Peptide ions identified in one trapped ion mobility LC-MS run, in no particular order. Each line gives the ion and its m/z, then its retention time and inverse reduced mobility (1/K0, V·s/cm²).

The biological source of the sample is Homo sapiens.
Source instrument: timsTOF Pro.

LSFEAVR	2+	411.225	41.2	0.776
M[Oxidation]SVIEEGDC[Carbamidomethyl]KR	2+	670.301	18.9	0.945
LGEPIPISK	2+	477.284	44.1	0.800
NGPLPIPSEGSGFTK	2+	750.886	58.7	0.997
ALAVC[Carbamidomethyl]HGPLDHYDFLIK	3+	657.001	66.6	0.870
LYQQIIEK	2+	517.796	46.0	0.883
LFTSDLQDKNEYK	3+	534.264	39.8	0.822
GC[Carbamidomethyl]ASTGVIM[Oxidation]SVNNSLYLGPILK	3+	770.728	84.0	0.995
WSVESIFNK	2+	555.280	71.1	0.866
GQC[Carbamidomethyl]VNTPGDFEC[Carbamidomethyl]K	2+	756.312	34.5	0.972
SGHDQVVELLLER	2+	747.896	63.3	1.020
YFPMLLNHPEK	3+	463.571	54.0	0.795
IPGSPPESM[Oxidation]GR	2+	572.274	23.9	0.888
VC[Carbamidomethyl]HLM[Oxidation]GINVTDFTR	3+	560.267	55.2	0.800
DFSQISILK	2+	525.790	66.9	0.859
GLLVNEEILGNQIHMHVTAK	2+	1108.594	65.8	1.331
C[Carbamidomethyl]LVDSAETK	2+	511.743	25.8	0.865
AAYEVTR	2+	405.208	19.0	0.763
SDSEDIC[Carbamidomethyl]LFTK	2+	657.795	53.7	0.942
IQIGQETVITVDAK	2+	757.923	58.3	1.038
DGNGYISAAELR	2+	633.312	49.3	0.937
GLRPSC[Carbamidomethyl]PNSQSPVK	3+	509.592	25.0	0.787
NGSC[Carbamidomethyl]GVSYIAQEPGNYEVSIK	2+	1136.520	65.4	1.233
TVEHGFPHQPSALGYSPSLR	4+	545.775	47.9	0.882
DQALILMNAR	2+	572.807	56.2	0.910
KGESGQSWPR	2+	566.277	14.8	0.870
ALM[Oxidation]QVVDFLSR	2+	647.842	72.9	0.944
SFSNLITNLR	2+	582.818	64.5	0.942
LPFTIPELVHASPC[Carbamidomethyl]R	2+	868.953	75.7	1.153
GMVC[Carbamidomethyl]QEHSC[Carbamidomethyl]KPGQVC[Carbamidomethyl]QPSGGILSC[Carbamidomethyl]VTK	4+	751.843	45.0	1.002
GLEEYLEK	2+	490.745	49.3	0.822
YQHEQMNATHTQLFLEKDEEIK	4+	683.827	43.1	0.945
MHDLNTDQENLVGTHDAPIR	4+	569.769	44.0	0.866
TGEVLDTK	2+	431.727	20.2	0.774
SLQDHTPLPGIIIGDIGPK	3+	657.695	78.8	0.859
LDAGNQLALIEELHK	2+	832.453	66.6	1.118
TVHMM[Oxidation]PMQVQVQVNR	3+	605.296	43.6	0.832
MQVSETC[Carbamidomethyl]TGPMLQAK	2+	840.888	45.8	1.064
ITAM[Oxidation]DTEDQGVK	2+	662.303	24.0	0.937
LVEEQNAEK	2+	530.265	15.8	0.837
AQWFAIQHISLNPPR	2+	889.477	71.3	1.147
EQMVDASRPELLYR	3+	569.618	49.7	0.873
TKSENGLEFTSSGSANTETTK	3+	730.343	31.2	0.895
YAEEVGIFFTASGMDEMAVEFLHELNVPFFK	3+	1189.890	114.5	1.115
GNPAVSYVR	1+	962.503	29.3	1.269
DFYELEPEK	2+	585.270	52.7	0.912
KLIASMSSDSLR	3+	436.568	37.3	0.763
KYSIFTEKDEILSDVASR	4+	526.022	62.2	0.833
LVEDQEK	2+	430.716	9.0	0.773
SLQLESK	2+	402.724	21.0	0.773
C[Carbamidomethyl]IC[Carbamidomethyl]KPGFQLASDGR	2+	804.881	39.3	1.032
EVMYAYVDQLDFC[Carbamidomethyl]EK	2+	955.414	75.9	1.148
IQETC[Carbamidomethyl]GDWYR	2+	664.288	39.4	0.938
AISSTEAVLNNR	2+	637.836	36.4	0.947
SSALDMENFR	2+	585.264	48.7	0.900
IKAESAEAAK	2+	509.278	2.5	0.839
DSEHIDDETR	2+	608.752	16.6	0.890
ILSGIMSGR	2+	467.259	43.5	0.809
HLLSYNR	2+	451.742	21.6	0.814
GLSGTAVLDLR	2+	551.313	57.4	0.921
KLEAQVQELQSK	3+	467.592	31.0	0.766
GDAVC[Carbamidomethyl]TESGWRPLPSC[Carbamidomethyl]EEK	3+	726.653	44.4	0.880
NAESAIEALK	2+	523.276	42.6	0.827
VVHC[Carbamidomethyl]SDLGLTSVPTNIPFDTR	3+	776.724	72.0	0.936
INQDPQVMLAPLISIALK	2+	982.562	105.1	1.213
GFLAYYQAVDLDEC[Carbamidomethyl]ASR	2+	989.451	75.9	1.162
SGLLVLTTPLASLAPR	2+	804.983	95.5	1.075
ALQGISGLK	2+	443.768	38.8	0.811